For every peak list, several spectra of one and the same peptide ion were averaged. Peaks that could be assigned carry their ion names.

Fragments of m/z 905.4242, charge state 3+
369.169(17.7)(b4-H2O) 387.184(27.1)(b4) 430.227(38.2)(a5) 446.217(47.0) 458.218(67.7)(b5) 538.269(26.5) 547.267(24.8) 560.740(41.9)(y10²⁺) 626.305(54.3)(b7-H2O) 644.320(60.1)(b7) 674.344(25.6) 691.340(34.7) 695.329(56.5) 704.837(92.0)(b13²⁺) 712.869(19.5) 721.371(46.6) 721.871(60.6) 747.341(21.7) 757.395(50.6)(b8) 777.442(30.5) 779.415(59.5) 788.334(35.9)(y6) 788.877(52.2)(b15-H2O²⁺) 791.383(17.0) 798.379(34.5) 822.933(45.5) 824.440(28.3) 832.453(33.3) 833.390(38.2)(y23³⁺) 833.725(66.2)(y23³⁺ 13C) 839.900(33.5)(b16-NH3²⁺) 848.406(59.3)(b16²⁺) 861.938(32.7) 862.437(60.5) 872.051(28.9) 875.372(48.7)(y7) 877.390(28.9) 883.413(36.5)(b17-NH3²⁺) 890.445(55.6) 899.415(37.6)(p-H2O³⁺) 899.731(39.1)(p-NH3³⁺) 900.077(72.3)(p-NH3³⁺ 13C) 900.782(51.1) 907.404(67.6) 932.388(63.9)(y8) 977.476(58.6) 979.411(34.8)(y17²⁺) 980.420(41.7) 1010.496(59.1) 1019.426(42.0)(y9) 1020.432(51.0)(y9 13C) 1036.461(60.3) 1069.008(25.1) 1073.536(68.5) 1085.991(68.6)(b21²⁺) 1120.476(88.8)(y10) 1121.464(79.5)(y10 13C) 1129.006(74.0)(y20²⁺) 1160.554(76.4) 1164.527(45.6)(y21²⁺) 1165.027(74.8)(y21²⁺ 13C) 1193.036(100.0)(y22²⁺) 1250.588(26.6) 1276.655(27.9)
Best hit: TDLGASVLNDHWVSVTSGSEDYSFK
Assignment confidence: 99%
Mods: none | Elemental formula: C119H176N30O43 | Calculated monoisotopic mass: 2713.2508 Da | Matched intensity: 55% | Cleavages seen: 13 of 24 | Residues whose order the peaks leave open: T1-D2, S6-V7, N9-V13, S14-V15, E20-D21, Y22-K25

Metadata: The sample derives from Zea mays. Fragmented using CID.